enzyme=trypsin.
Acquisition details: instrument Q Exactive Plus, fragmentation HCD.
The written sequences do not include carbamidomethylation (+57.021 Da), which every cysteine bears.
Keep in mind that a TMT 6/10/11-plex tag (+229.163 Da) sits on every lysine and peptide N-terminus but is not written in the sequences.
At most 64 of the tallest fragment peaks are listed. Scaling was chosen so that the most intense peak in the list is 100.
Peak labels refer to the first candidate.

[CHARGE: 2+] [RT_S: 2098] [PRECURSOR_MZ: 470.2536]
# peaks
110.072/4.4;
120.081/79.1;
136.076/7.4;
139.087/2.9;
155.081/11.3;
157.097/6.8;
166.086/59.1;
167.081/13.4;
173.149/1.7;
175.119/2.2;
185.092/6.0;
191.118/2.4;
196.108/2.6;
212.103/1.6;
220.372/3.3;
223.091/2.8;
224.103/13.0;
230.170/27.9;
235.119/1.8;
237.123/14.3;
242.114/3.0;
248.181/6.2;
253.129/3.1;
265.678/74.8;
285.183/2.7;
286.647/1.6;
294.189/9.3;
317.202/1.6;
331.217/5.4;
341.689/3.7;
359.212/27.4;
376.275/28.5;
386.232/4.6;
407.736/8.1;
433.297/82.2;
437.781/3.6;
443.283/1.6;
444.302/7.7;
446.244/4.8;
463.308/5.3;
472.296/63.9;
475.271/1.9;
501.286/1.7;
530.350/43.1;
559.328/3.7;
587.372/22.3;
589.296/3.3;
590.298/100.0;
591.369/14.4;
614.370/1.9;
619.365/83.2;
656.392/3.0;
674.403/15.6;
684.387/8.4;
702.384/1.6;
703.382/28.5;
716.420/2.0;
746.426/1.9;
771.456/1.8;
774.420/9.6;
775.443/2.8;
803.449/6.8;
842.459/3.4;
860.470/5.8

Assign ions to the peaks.
166.09 = y1+ +F, 237.12 = y2+ +A, 317.20 = b1+ +S, 475.27 = b3+ +GT, 590.30 = b4+ +D, 703.38 = b5+ +I, 774.42 = b6+ +A, 746.43 = a6+, 120.08 = immonium F, 230.17 = intact tag

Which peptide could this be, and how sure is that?
SGTDIAF 90%